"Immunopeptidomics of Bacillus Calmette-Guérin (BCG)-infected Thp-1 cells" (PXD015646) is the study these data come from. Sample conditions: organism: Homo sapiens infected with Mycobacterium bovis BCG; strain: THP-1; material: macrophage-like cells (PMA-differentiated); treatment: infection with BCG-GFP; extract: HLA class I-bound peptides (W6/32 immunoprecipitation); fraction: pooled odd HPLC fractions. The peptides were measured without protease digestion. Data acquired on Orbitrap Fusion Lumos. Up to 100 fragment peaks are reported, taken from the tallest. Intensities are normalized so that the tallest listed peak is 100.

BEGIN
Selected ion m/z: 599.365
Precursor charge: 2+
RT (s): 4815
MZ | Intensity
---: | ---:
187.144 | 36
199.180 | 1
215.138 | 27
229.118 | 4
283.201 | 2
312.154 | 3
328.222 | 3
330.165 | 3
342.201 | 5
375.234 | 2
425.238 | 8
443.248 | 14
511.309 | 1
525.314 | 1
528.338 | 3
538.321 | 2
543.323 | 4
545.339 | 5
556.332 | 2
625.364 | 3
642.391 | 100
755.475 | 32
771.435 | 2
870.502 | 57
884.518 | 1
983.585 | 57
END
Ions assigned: 375.234 = y3, 545.339 = y5, 642.391 = y6, 755.475 = y7, 870.502 = y8, 983.585 = y9, 215.138 = b2, 328.222 = b3, 443.248 = b4, 556.332 = b5, 625.364 = y6-NH3, 425.238 = b4-H2O, 538.321 = b5-H2O, 187.144 = a2, 528.338 = a5, 229.118 = internal ID, 342.201 = internal IID, 525.314 = internal PGITR
Candidates:
1. TIIDLPGITRV | 60%
2. TLIDLPGITRV | 40%
Leucine and isoleucine cannot be told apart here.